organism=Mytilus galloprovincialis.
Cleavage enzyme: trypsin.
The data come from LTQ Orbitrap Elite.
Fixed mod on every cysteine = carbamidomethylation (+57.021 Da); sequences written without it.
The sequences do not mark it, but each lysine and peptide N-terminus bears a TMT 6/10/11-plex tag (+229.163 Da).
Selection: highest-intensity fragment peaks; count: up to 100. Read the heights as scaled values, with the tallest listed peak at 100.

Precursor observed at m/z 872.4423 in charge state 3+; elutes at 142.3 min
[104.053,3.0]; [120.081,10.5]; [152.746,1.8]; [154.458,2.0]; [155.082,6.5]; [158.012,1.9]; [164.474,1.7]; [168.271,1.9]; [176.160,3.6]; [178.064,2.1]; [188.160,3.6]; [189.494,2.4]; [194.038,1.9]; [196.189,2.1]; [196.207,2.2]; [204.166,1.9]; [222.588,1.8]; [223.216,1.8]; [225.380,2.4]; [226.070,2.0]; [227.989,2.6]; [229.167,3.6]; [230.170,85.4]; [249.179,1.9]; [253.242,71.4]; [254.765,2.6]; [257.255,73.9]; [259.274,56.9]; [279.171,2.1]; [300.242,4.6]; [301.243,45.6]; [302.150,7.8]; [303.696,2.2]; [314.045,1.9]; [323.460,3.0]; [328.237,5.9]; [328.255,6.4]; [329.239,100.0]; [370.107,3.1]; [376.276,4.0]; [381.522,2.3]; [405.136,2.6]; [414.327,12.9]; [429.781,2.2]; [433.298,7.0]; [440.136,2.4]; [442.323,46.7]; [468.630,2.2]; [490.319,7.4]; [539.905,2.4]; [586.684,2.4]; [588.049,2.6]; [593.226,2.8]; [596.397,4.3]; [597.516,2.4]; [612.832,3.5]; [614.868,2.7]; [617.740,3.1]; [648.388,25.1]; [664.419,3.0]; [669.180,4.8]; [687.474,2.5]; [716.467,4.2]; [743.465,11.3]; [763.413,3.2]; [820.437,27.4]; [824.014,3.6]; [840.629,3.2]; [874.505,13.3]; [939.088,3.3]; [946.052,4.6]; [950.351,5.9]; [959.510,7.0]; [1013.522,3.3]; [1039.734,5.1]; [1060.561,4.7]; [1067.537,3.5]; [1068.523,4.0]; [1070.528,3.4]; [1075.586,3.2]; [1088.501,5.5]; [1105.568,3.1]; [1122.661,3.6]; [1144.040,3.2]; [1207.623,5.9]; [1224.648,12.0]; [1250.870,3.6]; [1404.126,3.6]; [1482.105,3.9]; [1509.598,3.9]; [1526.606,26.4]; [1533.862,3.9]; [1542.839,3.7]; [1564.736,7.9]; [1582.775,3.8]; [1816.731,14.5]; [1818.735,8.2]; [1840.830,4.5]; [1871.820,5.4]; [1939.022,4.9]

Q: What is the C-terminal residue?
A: Lysine, symbol K.

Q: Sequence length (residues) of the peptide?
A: 21 residues in total.

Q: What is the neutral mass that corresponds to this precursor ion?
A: M = (m/z − 1.00728) × 3 = 2614.305 Da.

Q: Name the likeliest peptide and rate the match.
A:
- VIPGFMCQGGDFTRGDGTGGK (confidence 0.99)

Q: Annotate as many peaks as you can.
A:
* 104.053 = M immonium
* 120.081 = F immonium
* 230.170 = tag ion
* 301.243 = a(1)
* 302.150 = internal PGF
* 329.239 = b(1)
* 376.276 = y(1)
* 414.327 = a(2)
* 433.298 = y(2)
* 442.323 = b(2)
* 490.319 = y(3)
* 596.397 = b(4)
* 612.832 = y(10) 2+
* 648.388 = y(5)
* 743.465 = b(5)
* 763.413 = y(6)
* 820.437 = y(7)
* 874.505 = b(6)
* 959.510 = y(8)-NH3
* 1060.561 = y(9)-NH3
* 1144.040 = y(20) 2+
* 1207.623 = y(10)-NH3
* 1224.648 = y(10)

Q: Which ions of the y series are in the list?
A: y1, y2, y3, y5, y6, y7, y10 and y20.

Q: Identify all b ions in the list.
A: b1, b2, b4, b5 and b6.